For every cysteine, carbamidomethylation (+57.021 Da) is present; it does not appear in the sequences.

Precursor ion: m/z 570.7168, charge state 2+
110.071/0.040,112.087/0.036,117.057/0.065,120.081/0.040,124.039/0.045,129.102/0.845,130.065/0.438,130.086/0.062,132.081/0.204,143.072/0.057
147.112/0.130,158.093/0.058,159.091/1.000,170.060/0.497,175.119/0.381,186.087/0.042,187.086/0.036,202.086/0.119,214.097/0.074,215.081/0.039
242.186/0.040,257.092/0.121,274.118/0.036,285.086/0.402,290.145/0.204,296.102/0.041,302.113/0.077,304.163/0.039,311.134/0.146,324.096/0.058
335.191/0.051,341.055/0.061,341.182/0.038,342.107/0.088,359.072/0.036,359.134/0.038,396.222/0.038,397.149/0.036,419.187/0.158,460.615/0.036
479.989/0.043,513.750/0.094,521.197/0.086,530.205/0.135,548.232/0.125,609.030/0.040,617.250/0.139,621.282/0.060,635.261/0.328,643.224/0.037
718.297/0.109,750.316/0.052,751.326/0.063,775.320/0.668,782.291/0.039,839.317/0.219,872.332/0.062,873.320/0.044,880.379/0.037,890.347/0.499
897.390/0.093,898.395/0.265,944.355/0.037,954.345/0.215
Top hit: WDGM[Oxidation]SEEDR
Posterior probability: 0.99
Modified residues: oxidation on M4; Theoretical neutral mass: 1139.4190 Da; Precursor mass error: +0.1 ppm; Bond coverage: 8 of 8; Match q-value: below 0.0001; Measured neutral mass: 1139.419 Da; Stretches of unproven order: none
Peak assignments:
110.071/0.040 = ?,112.087/0.036 = imm R-NH3,117.057/0.065 = ?,120.081/0.040 = ?,124.039/0.045 = ?,129.102/0.845 = ?,130.065/0.438 = ?,130.086/0.062 = ?,132.081/0.204 = ?,143.072/0.057 = ?
147.112/0.130 = ?,158.093/0.058 = y(1)-NH3+,159.091/1.000 = imm W,170.060/0.497 = ?,175.119/0.381 = y(1)+,186.087/0.042 = ?,187.086/0.036 = ?,202.086/0.119 = ?,214.097/0.074 = ?,215.081/0.039 = ?
242.186/0.040 = ?,257.092/0.121 = ?,274.118/0.036 = a(2)+,285.086/0.402 = ?,290.145/0.204 = y(2)+,296.102/0.041 = ?,302.113/0.077 = b(2)+,304.163/0.039 = ?,311.134/0.146 = ?,324.096/0.058 = ?
335.191/0.051 = ?,341.055/0.061 = ?,341.182/0.038 = ?,342.107/0.088 = ?,359.072/0.036 = ?,359.134/0.038 = b(3)+,396.222/0.038 = ?,397.149/0.036 = ?,419.187/0.158 = y(3)+,460.615/0.036 = ?
479.989/0.043 = ?,513.750/0.094 = ?,521.197/0.086 = ?,530.205/0.135 = ?,548.232/0.125 = y(4)+,609.030/0.040 = ?,617.250/0.139 = y(5)-H2O+,621.282/0.060 = ?,635.261/0.328 = y(5)+,643.224/0.037 = ?
718.297/0.109 = y(6)-CH4SO+,750.316/0.052 = ?,751.326/0.063 = ?,775.320/0.668 = y(7)-CH4SO+,782.291/0.039 = y(6)+,839.317/0.219 = y(7)+,872.332/0.062 = ?,873.320/0.044 = ?,880.379/0.037 = ?,890.347/0.499 = y(8)-CH4SO+
897.390/0.093 = ?,898.395/0.265 = ?,944.355/0.037 = ?,954.345/0.215 = y(8)+

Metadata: The proteins had been digested by trypsin. Spectra were recorded on Q Exactive using HCD fragmentation.